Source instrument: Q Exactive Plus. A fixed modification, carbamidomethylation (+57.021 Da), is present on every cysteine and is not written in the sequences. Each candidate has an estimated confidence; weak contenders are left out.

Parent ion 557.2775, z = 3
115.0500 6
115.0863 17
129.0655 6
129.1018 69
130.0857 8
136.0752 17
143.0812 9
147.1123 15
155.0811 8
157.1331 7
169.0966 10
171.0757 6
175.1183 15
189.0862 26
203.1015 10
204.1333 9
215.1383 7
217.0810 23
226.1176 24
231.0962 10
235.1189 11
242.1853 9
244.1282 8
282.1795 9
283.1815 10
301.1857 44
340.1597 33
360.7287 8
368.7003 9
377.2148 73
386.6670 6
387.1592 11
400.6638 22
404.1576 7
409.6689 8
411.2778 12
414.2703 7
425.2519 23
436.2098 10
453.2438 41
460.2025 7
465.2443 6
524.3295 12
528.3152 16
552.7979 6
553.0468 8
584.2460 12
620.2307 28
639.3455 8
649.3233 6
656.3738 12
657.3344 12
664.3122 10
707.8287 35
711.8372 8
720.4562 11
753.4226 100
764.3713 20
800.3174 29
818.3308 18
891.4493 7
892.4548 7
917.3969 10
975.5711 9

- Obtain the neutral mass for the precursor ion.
  1668.811 Da [(m/z − 1.00728) × 3].

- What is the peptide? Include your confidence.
  SEDKCPTVPQNLPGK
Match confidence: 0.99
Competing matches: none found

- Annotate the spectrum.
  - y7, 753.42
- y7++, 377.21
- y1-H2O, 129.10
- y3, 301.19
- internal PQNL, 453.24
- internal PQN, 340.16
- b7-H2O, 800.32
- b5, 620.23
- a2, 189.09
- internal PQ, 226.12
- b2, 217.08
- b7-H2O++, 400.66
- b7, 818.33
- y5, 528.32
- y1, 147.11
- y6, 656.37
- b8, 917.40
- y2, 204.13
- y7-NH3++, 368.70
- internal PG, 155.08
- y6-NH3, 639.35
- y1-NH3, 130.09
- internal DK, 244.13
- b7++, 409.67
- y4, 414.27
- internal DKC, 404.16
- b4, 460.20